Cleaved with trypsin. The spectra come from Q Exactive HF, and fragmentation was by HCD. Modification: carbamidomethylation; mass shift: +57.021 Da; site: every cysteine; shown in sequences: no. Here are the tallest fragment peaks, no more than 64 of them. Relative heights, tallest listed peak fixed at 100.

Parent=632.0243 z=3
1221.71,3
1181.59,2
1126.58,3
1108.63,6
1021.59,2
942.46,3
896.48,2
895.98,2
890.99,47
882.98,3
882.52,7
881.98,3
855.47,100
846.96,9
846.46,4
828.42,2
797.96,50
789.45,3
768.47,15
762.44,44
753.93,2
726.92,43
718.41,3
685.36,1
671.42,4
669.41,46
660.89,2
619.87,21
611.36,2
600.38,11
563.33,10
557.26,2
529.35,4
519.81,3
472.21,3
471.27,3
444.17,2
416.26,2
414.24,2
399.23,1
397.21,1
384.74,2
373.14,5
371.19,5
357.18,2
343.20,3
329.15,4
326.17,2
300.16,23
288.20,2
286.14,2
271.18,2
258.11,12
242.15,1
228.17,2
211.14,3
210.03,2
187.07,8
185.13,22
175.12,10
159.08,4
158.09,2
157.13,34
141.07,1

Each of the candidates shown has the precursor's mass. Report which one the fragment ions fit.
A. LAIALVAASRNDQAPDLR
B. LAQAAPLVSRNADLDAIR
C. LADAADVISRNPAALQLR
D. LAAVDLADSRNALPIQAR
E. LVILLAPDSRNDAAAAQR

Option C: LADAADVISRNPAALQLR.

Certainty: confident
Peak assignments:
- 157.13: a2
- 158.09: y1-NH3
- 159.08: int(AD-CO)
- 175.12: y1
- 185.13: b2
- 187.07: int(AD)
- 242.15: int(LQ)
- 258.11: int(ADA)
- 271.18: y2-NH3
- 286.14: int(ADV)
- 288.20: y2
- 300.16: b3
- 329.15: int(ADAA)
- 343.20: a4
- 357.18: int(AADV)
- 371.19: b4
- 373.14: int(DAAD)
- 384.74: y7++
- 399.23: y3-NH3
- 416.26: y3
- 471.27: int(ISRN)
- 519.81: y9++
- 529.35: y4
- 557.26: b6
- 563.33: y10++
- 600.38: y5
- 611.36: y11-NH3++
- 619.87: y11++
- 660.89: y12-NH3++
- 669.41: y12++
- 671.42: y6
- 718.41: y13-NH3++
- 726.92: y13++
- 753.93: y14-NH3++
- 762.44: y14++
- 768.47: y7
- 789.45: y15-NH3++
- 797.96: y15++
- 846.46: y16-H2O++
- 846.96: y16-NH3++
- 855.47: y16++
- 881.98: y17-H2O++
- 882.52: y8
- 890.99: y17++
- 1021.59: y9-NH3
- 1108.63: y10-NH3
- 1126.58: b11
- 1221.71: y11-NH3